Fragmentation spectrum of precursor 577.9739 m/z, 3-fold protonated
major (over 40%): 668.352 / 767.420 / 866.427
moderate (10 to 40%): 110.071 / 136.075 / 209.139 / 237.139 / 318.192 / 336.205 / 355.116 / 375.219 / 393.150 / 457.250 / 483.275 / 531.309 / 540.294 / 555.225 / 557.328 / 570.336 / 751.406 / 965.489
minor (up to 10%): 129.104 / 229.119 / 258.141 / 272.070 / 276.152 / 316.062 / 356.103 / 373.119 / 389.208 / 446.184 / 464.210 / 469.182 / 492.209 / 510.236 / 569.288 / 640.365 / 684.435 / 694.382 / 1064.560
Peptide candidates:
* HVVFGQVVDGYGVVEK - almost certain, 99%
Mods: none
Calculated mass: 1730.8992 Da
Precursor mass error: +0.4 ppm
Intensity explained: 72%
Bonds covered: 12 of 15
Precursor neutral mass: 1730.900 Da
Order not fixed by the main ion series: H1-V2, G12-V13, E15-K16
Fragment matches: b6 = 668.352, y8 = 866.427, b7 = 767.420, y7 = 751.406, y9 = 965.489, b3 = 336.205, b3-H2O = 318.192, b5 = 540.294, a2 = 209.139, immonium Y = 136.075, b4 = 483.275, y5 = 531.309, y3 = 375.219, b2 = 237.139, immonium H = 110.071, y2-H2O = 258.141, y1-H2O = 129.104, y2 = 276.152, y6 = 694.382, y10 = 1064.560, internal VE = 229.119

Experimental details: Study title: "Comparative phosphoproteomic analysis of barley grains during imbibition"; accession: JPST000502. Recorded for this sample: organism: Hordeum vulgare; strain: Golden Promise; material: embryo; extract: phosphopeptide enrichment (HAMMOC, titania). enzyme=trypsin. Instrument used: TripleTOF 5600.